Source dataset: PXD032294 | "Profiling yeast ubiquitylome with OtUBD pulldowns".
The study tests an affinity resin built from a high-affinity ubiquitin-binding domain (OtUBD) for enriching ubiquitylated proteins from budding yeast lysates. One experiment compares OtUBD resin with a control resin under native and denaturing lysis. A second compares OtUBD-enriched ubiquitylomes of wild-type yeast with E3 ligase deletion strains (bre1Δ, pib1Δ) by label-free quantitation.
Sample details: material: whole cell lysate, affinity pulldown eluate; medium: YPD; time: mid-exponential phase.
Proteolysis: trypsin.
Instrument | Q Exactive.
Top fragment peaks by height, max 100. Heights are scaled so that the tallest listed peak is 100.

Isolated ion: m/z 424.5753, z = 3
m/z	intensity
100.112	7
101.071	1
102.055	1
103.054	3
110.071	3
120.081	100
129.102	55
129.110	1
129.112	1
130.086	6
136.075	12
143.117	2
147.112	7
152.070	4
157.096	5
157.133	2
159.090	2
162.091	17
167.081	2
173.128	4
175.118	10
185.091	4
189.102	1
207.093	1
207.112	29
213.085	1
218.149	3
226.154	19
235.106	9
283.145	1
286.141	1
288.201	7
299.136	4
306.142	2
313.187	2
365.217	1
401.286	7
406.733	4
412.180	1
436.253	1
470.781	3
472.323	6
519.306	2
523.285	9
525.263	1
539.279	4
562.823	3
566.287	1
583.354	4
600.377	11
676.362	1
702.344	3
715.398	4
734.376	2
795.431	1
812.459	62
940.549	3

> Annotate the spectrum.
175.12: y1 | 288.20: y2 | 401.29: y3 | 472.32: y4 | 600.38: y5 | 812.46: y7 | 406.73: y7++ | 940.55: y8 | 470.78: y8++ | 519.31: y9++ | 562.82: y10++ | 235.11: b2 | 583.35: y5-NH3 | 795.43: y7-NH3 | 207.11: a2 | 157.10: SP-CO internal | 167.08: SP-H2O internal | 185.09: SP internal | 213.09: PD internal | 226.15: PK internal | 313.19: SPK internal | 412.18: PDQA internal | 525.26: PDQAL internal | 566.29: PKPDQ internal | 101.07: imm. Q | 120.08: imm. F | 129.11: imm. R

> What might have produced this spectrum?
{"FSPKPDQALIR": "99%"}